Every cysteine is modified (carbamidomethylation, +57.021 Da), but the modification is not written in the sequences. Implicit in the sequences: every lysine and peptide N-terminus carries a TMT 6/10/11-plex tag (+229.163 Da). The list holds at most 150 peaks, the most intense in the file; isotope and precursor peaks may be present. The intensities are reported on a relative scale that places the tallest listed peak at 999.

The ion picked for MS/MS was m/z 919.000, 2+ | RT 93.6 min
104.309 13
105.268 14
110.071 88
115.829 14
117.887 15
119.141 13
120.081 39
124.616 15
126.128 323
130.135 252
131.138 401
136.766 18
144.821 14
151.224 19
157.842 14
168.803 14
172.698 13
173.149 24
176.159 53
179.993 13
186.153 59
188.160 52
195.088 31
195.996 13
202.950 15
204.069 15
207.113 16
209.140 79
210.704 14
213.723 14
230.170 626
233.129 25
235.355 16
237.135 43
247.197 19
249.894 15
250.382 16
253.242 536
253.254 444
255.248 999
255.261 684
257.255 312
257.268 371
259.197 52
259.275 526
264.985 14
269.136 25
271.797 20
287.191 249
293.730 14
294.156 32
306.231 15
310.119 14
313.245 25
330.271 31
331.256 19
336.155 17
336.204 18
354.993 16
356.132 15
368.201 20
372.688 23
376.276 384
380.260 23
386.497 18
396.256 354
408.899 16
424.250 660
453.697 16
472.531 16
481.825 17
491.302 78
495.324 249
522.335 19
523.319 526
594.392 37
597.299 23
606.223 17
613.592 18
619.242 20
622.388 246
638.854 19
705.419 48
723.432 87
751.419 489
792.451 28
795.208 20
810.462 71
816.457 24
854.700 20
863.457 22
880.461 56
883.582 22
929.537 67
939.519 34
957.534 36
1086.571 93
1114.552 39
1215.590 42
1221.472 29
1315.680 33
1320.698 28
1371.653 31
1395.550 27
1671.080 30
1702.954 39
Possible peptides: {"GHVVTSFEPYDK": 0.99}
Monoisotopic mass: 1835.9823 Da
Matched intensity: 51%
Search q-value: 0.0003
Peak identities: [(376.28, "y1"), (491.30, "y2"), (751.42, "y4"), (880.46, "y5"), (1114.55, "y7"), (287.19, "b1"), (424.25, "b2"), (523.32, "b3"), (622.39, "b4"), (723.43, "b5"), (810.46, "b6"), (957.53, "b7"), (1086.57, "b8"), (705.42, "b5-18"), (792.45, "b6-18"), (939.52, "b7-18"), (259.20, "a1"), (396.26, "a2"), (495.32, "a3"), (594.39, "a4"), (929.54, "a7"), (336.16, "TSF internal"), (336.20, "HVV internal"), (110.07, "imm(H)"), (120.08, "imm(F)"), (230.17, "intact tag"), (126.13, "reporter ion"), (130.14, "reporter ion"), (131.14, "reporter ion")]

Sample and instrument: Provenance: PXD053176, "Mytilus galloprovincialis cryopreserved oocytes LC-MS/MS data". Taxonomy: Mytilus galloprovincialis. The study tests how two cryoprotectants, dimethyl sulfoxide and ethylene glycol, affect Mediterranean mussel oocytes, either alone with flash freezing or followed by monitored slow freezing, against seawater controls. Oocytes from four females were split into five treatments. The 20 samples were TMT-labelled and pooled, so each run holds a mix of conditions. Conditions of this sample: material: oocytes; multiplexed conditions: seawater control, DMSO 1.5 M, ethylene glycol 1.5 M, each cryoprotectant with flash freezing or monitored slow freezing; fraction: 4. The proteins had been digested by trypsin. The mass spectrometer was LTQ Orbitrap Elite.